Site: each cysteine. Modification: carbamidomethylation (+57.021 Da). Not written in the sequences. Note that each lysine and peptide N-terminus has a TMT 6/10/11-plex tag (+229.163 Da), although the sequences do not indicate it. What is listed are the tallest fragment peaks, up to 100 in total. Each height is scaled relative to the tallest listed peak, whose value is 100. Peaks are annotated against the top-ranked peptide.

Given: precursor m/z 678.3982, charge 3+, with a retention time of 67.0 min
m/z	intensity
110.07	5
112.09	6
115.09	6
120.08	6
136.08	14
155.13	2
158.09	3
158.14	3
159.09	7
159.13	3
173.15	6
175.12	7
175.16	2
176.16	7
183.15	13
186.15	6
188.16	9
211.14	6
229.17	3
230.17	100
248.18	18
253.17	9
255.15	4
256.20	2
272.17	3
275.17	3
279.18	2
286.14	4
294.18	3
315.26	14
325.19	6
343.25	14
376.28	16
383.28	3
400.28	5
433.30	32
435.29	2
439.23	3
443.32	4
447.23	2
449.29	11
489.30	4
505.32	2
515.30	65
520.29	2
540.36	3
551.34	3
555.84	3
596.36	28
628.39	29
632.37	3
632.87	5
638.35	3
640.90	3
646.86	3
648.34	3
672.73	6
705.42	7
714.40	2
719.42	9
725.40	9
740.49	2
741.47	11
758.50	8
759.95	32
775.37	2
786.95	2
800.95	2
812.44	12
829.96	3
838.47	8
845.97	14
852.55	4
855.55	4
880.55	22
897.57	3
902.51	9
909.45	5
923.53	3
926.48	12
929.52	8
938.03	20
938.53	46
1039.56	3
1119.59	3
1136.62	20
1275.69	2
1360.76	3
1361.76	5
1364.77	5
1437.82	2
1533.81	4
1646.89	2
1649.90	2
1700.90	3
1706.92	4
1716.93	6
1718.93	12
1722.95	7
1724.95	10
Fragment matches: 112.09: immonium R-NH3, 136.08: immonium Y, 183.15: internal-PL-CO, 211.14: internal-PL, 230.17: intact tag, 286.14: internal-GDI, 315.26: a1, 325.19: internal-PLN, 343.25: b1, 376.28: y1, 383.28: internal-ILR, 400.28: b2, 433.30: y2, 449.29: b6++, 489.30: b7-NH3++, 515.30: b3, 520.29: y7++, 596.36: y3, 628.39: b4, 638.35: y9-NH3++, 646.86: y9++, 672.73: parent-NH3+++, 719.42: b11++, 725.40: y4, 741.47: b5, 759.95: y11++, 800.95: b12++, 812.44: y5, 845.97: y13++, 880.55: b6-NH3, 897.57: b6, 909.45: y6-NH3, 926.48: y6, 1039.56: y7, 1119.59: y8-NH3, 1136.62: y8, 1275.69: y9-NH3, 1437.82: b11
Candidate: LGDILRPLNSEYGK - 99%
PTMs: only the fixed ones | Elemental formula: C86[13C]8H155N21[15N]2O26 | Error: +0.2 ppm | Matched intensity: 61% | Bond coverage: 13 of 13 | Neutral mass: 2032.173 Da

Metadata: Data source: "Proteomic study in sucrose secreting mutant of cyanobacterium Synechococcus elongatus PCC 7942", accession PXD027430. Sample from Synechococcus elongatus PCC 7942 = FACHB-805. The protein sample was treated with trypsin for digestion. The instrument in this experiment was Q Exactive HF.